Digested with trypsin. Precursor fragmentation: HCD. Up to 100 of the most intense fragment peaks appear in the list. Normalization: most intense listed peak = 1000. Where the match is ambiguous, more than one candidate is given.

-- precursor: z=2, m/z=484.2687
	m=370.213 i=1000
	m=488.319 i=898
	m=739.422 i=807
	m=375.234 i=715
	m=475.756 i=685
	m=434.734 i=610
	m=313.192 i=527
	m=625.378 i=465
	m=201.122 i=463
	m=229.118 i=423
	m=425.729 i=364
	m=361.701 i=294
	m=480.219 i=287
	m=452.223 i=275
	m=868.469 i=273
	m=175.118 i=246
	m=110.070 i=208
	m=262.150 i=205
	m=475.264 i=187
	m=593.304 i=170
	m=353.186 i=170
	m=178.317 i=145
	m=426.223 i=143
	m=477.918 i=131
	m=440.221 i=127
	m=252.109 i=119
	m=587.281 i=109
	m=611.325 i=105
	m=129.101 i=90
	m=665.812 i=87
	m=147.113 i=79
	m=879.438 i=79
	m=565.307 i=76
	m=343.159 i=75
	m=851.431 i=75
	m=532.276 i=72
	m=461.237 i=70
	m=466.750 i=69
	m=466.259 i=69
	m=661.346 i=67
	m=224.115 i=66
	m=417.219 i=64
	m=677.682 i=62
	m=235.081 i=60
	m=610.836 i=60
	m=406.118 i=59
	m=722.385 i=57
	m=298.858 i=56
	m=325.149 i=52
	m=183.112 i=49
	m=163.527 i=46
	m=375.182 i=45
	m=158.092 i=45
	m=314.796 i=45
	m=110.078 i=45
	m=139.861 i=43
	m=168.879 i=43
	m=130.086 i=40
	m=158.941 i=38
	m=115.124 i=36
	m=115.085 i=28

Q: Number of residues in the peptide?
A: A total of 8 residues.

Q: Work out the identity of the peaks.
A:
y6(2+): 370.213
y4: 488.319
y6: 739.422
y3: 375.234
prec-NH3(2+): 475.756
y7(2+): 434.734
y5(2+): 313.192
y5: 625.378
a2: 201.122
b2: 229.118
y7-H2O(2+): 425.729
y6-NH3(2+): 361.701
b4: 480.219
a4: 452.223
y7: 868.469
y1: 175.118
immonium H: 110.070
y2: 262.150
prec-H2O(2+): 475.264
b5: 593.304
y7-NH3(2+): 426.223
internal NH: 252.109
a5: 565.307
b3: 343.159
y7-NH3: 851.431
internal NH-CO: 224.115
y6-NH3: 722.385
b3-H2O: 325.149
y1-NH3: 158.092

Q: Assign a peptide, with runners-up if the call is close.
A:
  VENHIISR - 99%

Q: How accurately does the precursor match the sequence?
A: The error is -1.9 ppm, given a calculated m/z of 484.2696.

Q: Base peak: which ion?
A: m/z 370.213, ion y6(2+), the last 6 residues (NHIISR), charge 2+.